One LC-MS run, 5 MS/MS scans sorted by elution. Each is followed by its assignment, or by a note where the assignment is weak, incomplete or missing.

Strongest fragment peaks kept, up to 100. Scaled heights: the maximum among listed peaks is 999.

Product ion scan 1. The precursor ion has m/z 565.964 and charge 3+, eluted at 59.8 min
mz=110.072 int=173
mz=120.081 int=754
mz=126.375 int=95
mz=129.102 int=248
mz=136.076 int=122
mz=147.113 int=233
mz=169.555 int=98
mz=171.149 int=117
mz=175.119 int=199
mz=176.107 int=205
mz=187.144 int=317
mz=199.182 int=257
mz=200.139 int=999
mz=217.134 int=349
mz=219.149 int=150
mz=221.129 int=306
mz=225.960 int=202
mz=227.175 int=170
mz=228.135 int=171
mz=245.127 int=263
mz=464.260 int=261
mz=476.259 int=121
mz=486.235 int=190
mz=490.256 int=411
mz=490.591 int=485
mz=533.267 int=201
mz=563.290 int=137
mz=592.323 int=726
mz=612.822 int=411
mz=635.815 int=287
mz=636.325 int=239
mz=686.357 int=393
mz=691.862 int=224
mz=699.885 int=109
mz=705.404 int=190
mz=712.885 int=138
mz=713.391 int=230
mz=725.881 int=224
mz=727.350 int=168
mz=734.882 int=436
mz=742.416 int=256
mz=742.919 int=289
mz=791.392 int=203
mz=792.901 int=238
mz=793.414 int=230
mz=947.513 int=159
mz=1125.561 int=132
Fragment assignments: 200.139 a2+ | 120.081 Imm-F | 490.591 y12+++ isotope | 734.882 y12++ | 490.256 y12+++ | 612.822 y10++ | 686.357 b6+ | 725.881 y12-H2O++ | 533.267 y4+ | 175.119 y1+ | 110.072 Imm-H | 228.135 b2+ | 727.350 y5+ | 563.290 y9++ | 1125.561 y9+
Likeliest peptide: NLPFVDAVIH(cam)ETQR
Probability correct: 70%

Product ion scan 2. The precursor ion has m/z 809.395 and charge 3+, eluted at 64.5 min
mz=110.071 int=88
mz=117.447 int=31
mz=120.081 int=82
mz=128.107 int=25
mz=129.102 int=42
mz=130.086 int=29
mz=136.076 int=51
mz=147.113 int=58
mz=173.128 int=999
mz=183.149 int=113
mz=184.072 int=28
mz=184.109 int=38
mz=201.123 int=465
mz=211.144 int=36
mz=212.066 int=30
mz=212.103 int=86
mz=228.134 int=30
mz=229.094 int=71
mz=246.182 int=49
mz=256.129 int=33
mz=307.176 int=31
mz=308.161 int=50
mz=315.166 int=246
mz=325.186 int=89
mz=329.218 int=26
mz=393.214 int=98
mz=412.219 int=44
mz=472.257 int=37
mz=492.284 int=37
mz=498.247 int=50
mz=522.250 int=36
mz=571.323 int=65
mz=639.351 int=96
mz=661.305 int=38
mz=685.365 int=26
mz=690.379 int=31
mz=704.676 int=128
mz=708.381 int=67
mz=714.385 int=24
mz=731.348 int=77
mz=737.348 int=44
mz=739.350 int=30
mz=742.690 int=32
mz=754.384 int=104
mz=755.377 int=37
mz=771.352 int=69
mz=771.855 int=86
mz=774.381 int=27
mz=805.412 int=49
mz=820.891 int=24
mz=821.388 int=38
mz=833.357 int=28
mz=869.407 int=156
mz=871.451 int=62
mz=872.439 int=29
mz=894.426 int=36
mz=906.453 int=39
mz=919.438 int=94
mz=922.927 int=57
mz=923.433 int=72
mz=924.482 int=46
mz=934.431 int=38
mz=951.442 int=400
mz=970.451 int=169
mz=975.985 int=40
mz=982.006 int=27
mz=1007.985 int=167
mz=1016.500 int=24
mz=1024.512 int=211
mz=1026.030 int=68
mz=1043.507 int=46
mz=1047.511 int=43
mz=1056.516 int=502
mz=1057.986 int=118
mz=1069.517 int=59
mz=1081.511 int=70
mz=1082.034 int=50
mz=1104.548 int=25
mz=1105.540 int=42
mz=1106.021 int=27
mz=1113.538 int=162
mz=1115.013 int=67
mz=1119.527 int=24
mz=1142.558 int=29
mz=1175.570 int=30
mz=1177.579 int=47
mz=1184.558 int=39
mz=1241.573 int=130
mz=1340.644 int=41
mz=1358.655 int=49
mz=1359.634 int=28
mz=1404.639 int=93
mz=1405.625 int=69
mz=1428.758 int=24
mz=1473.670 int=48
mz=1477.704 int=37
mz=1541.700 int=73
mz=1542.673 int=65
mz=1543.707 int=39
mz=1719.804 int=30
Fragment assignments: 173.128 a2+ | 1056.516 y19++ | 201.123 b2+ | 951.442 y17++ | 315.166 b3+ | 1024.512 y19-CH4SO++ | 970.451 y8+ | 1007.985 y18++ | 1113.538 y20++ | 869.407 y7+ | 1241.573 y11+ | 704.676 y19+++ | 183.149 int. PL-CO | 754.384 y6+ | 393.214 y3+ | 639.351 b7+ | 919.438 y17-CH4SO++ | 1404.639 y12+ | 325.186 int. INP | 110.071 Imm-H | 771.855 y13++ isotope | 212.103 int. NP | 120.081 Imm-F | 1541.700 y13+ | 923.433 y16++ isotope | 771.352 y13++ | 571.323 int. PLGGFV | 1069.517 y9+ | 147.113 y1+ | 922.927 y16++ | 136.076 Imm-Y | 246.182 y2+ | 805.412 y7-CH4SO+ | 1177.579 y11-CH4SO+ | 737.348 y6-NH3+ | 412.219 b4+ | 1047.511 y19-H2O++ | 129.102 y1-H2O+ | 1340.644 b13-NH3+ | 975.985 y18-CH4SO++ | 1184.558 y10+ | 906.453 y8-CH4SO+ | 821.388 y14++ isotope | 184.109 int. NP-CO | 472.257 int. PLGGF | 1477.704 y13-CH4SO+ | 492.284 y4+ | 211.144 int. PL | 894.426 b17++ | 742.690 y20+++ | 690.379 y6-CH4SO+ | 228.134 int. IN | 739.350 y13-CH4SO++ | 130.086 y1-NH3+ | 329.218 y3-CH4SO+ | 820.891 y14++
Likeliest peptide: SINPLGGFVHYGDVTN(deam)DFVM(ox)VK
Probability correct: 99%
Bond coverage: 20 of 21

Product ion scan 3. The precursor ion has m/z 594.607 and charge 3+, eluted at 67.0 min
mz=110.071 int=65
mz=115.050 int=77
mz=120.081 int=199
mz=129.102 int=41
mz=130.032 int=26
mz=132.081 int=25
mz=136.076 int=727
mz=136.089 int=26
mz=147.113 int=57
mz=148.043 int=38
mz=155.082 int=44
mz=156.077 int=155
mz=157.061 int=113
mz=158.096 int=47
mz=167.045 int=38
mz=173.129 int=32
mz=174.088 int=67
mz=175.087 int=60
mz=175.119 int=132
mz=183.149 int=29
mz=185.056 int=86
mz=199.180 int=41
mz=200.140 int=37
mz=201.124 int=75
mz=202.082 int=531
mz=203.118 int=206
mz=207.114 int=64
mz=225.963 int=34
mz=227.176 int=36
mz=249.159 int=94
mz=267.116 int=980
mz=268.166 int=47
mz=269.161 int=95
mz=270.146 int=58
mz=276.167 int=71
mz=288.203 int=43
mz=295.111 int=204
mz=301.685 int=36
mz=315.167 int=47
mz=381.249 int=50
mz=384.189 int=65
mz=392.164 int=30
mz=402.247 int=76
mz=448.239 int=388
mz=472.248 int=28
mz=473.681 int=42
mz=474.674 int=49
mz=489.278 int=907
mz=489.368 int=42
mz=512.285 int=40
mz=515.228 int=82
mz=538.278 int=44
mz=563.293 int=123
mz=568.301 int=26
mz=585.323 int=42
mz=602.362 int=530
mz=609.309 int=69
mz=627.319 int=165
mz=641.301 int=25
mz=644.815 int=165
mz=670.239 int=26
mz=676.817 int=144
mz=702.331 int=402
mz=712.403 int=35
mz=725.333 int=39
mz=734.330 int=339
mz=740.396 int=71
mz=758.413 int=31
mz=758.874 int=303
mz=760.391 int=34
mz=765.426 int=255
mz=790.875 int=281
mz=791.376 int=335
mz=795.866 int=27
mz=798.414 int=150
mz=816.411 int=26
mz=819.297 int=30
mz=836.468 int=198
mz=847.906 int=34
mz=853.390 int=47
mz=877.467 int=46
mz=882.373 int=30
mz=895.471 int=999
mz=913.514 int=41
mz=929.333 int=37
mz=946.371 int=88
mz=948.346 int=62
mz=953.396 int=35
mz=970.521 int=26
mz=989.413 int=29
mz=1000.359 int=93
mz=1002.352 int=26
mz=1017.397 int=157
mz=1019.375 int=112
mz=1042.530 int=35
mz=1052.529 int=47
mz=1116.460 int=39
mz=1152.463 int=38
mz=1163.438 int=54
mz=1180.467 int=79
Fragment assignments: 267.116 int. M(ox)F-CO | 489.278 y4+ | 136.076 Imm-Y | 202.082 b2+ | 602.362 y5+ | 702.331 y12-CH4SO++ | 734.330 y12++ | 791.376 y13++ isotope | 758.874 y13-CH4SO++ | 790.875 y13++ | 765.426 y6+ | 295.111 int. M(ox)F | 120.081 Imm-F | 836.468 y7+ | 644.815 y11-CH4SO++ | 1017.397 b9+ | 676.817 y11++ | 175.119 y1+ | 1000.359 b9-NH3+ | 946.371 b8+ | 185.056 b2-NH3+ | 1180.467 b10+ | 402.247 y3+ | 201.124 int. IS | 174.088 a2+ | 1163.438 b10-NH3+ | 158.096 y1-NH3+ | 315.167 b3+ | 288.203 y2+ | 1116.460 b10-CH4SO+ | 725.333 y12-H2O++ | 1152.463 a10+ | 929.333 b8-NH3+ | 301.685 y5++ | 953.396 b9-CH4SO+ | 847.906 y14++ | 173.129 int. IS-CO | 472.248 y4-NH3+ | 641.301 y10++
Likeliest peptide: SNIDAM(ox)FEAYISNLR + a sodium ion in place of a proton (+21.982 Da) (site open)
Probability correct: 90%

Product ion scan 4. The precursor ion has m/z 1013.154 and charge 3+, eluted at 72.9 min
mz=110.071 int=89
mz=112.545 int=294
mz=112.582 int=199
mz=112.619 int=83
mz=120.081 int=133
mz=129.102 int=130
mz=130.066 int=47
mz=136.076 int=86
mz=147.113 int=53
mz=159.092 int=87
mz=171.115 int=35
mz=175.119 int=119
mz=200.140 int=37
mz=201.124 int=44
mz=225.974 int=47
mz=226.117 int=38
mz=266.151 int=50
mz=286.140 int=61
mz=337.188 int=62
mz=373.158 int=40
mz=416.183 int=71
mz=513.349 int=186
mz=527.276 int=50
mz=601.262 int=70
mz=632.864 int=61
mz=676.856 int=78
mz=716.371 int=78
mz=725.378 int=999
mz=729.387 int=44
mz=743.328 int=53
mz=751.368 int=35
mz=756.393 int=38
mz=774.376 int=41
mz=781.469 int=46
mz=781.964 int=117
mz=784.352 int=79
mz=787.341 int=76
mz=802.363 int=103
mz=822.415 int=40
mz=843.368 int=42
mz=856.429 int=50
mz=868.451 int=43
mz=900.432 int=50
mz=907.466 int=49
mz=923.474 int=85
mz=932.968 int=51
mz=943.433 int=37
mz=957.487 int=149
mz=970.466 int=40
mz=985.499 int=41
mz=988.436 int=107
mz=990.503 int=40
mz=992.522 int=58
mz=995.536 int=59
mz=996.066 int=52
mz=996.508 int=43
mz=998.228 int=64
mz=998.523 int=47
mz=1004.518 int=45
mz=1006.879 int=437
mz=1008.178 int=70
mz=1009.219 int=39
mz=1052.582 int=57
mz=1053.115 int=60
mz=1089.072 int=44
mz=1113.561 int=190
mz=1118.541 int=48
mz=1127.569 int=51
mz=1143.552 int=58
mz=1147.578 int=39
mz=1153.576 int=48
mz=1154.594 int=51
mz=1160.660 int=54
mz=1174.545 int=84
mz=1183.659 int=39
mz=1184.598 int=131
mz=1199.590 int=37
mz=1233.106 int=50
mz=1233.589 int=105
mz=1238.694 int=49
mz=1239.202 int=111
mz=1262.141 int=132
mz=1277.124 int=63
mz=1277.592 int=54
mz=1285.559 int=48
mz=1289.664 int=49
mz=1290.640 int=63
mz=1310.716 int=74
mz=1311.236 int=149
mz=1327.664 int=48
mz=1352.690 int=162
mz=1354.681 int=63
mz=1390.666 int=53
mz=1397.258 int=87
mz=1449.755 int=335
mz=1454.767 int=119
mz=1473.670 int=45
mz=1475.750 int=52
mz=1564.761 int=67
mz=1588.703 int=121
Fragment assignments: 725.378 y14++ | 1449.755 y14+ | 1113.561 y10+ | 1352.690 y13+ | 957.487 y8+ | 1184.598 y11+ | 129.102 a2+ | 1588.703 b15+ | 988.436 b10+ | 802.363 b9+ | 110.071 Imm-H | 159.092 Imm-W | 923.474 y18-H2O++ | 784.352 b9-H2O+ | 676.856 y13++ | 716.371 y14-H2O++ | 1564.761 y15+ | 337.188 int. PPAA | 286.140 b3+ | 147.113 y1+ | 527.276 y4+ | 856.429 y7+ | 266.151 int. PPA | 1285.559 b12-H2O+ | 1118.541 y20++ | 1473.670 b14+ | 774.376 y15-NH3++
Likeliest peptide: VGETSDGGVWWEGLDPPAAGVTLTDWHGK
Probability correct: 90%
Bond coverage: 12 of 28
Termini: one end was not made by the enzyme

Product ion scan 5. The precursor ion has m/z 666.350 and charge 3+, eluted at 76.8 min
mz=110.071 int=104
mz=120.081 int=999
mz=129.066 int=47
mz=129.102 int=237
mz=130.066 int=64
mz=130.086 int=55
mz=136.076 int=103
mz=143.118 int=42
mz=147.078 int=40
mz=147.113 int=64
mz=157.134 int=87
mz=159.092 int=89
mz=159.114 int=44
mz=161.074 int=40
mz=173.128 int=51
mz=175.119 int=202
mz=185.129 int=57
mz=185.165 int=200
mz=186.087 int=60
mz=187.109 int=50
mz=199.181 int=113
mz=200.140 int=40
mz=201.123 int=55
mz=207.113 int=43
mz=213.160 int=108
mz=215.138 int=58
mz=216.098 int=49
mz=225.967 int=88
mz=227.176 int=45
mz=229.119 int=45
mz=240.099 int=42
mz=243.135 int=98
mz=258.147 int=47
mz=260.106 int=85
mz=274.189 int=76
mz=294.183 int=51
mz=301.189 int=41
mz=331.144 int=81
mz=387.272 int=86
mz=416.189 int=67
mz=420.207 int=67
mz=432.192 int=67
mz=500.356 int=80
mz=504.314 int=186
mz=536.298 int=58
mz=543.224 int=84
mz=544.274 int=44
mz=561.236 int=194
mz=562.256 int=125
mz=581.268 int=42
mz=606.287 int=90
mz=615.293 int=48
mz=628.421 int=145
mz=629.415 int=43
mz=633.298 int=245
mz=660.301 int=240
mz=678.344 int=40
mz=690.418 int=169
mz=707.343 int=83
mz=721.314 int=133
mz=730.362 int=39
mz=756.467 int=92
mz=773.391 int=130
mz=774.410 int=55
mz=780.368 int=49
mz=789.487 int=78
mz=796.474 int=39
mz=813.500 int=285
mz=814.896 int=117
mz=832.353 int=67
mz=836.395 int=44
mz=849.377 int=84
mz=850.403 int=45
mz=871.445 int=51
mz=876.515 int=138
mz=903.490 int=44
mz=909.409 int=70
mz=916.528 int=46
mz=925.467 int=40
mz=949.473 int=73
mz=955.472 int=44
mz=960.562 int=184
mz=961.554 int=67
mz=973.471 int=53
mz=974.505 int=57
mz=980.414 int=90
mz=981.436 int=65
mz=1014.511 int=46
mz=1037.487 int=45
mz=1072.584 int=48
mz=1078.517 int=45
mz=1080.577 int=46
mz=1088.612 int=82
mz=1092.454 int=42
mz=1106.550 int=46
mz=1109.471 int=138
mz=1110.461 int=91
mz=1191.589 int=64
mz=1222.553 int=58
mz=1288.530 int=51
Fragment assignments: 120.081 Imm-F | 813.500 y7+ | 633.298 b6+ | 175.119 y1+ | 960.562 y8+ | 628.421 y5+ | 562.256 b5+ | 756.467 y6+ | 387.272 y3+ | 1088.612 y9+ | 500.356 y4+ | 274.189 y2+ | 909.409 b8+ | 416.189 b4-H2O+ | 186.087 b2+ | 536.298 y9-NH3++ | 780.368 b7+ | 615.293 b6-H2O+ | 129.066 b1+ | 796.474 y7-NH3+
Likeliest peptide: (cam)-AGTFQAFEQFGQQLLVR
Probability correct: 85%
Bond coverage: 14 of 16

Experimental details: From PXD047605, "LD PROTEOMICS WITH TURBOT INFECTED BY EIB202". Sample: Scophthalmus maximus. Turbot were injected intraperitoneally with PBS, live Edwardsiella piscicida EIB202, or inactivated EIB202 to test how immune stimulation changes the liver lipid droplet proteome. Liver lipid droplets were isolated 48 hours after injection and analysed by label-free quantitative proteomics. Experimental condition: material: liver lipid droplets; time: 48 hours post-injection; treatment: PBS injection (control). Cleavage enzyme: trypsin. Note that the data were acquired on Q Exactive HF with HCD fragmentation.